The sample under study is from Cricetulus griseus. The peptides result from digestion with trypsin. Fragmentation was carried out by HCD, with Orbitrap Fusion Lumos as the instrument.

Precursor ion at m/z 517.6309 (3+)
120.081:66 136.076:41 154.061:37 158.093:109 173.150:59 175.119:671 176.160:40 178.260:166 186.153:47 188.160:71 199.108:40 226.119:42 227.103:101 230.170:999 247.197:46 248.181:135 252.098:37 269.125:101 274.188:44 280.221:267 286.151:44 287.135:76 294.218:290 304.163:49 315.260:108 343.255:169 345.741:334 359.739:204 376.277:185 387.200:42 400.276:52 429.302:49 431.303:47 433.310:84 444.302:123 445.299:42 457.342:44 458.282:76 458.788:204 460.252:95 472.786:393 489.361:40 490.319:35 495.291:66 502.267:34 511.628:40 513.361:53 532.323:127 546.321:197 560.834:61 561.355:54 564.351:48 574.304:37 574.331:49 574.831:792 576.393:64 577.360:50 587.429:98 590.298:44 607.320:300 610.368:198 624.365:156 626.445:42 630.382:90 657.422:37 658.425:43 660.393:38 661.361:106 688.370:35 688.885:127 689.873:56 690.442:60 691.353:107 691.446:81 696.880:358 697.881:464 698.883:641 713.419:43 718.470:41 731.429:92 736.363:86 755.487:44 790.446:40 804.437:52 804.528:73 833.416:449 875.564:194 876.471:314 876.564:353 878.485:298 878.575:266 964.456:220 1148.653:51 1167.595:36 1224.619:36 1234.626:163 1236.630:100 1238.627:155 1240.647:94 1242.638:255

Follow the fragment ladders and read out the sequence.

The uncharged mass of the precursor at m/z 517.6309 (3+) is 1549.871 Da.

y ladder from the C-terminus, baseline water + proton = 19.018:
y1 175.119: +156.101 = R
y2 304.163: +129.044 = E
y? 460.252: +156.089 = maybe R, or G + V; order not shown
y? 607.320: +147.068 = F
y? 736.363: +129.043 = E
y? 833.416: +97.053 = P
y? 964.456: +131.040 = M
Gap from the last y ion to MH+: 586.42 = K(+229.16) with the terminal +229.16

Reading the b ions from the N-terminus, with a proton (1.007) as the start:
b1 587.429: +586.422 = K(+229.16) with the terminal +229.16
b2 718.470: +131.041 = M
b? 1148.653: +430.183 = a stretch that the mass alone does not identify
From the final b ion to the full peptide (MH+, water subtracted): 384.21 = a stretch that the mass alone does not identify

Across the two ladders, b 1148.653 to the complement of y 460.252: 57.02 = G
Across the two ladders, b 1148.653 to the complement of y 304.163: 99.07 = V

The peptide in the match is [TMT6plex]-K[TMT6plex]MPEFGVER, at 1549.869 Da by calculation.

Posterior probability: 0.99
Annotated peaks:
175.119: y1
304.163: y2
460.252: y4
607.320: y5
736.363: y6
833.416: y7
964.456: y8
587.429: b1
294.218: b1^2
718.470: b2
359.739: b2^2
472.786: b4^2
546.321: b5^2
1148.653: b6
574.831: b6^2
624.365: b7^2
688.885: b8^2
158.093: y1-NH3
286.151: y2-H2O
287.135: y2-NH3
590.298: y5-NH3
511.628: p-H2O^3
120.081: imm. F
230.170: tag ion